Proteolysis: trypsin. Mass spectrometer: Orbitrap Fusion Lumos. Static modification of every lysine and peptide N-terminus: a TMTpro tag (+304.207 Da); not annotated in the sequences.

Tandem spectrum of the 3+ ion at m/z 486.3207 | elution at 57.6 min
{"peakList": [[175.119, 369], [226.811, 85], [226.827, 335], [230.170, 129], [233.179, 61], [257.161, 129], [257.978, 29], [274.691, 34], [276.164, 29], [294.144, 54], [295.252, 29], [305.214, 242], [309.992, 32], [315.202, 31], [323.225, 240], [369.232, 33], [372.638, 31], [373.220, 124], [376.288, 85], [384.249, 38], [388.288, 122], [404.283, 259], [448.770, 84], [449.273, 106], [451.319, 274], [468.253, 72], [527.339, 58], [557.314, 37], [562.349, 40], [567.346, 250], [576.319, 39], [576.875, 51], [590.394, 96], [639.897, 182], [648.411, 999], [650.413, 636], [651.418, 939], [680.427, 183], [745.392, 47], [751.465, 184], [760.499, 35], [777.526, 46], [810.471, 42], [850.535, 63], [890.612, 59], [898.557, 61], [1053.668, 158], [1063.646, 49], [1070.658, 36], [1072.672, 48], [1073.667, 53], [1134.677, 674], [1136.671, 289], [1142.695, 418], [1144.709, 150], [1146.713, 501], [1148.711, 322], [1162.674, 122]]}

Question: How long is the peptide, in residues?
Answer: 7 residues long.

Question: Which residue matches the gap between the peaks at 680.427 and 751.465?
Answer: With a residue mass of 71.037, alanine (A) matches the gap of 71.038.

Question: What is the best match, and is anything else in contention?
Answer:
1. VYLAVKR - 99%

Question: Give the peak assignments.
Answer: 175.119 (y_1), 777.526 (y_4), 890.612 (y_5), 1053.668 (y_6), 527.339 (y_6 2+), 404.283 (b_1), 567.346 (b_2), 680.427 (b_3), 751.465 (b_4), 850.535 (b_5), 590.394 (y_2-NH3), 760.499 (y_4-NH3), 376.288 (a_1), 305.214 (whole tag)

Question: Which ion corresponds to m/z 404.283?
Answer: The peak at m/z 404.283 comes from b_1, that is, the first residue (V), charge 1+.

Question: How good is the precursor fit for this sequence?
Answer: The m/z calculates to 486.3214, so the error is -1.4 ppm.

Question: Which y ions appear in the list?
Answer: y1, y4, y5 and y6.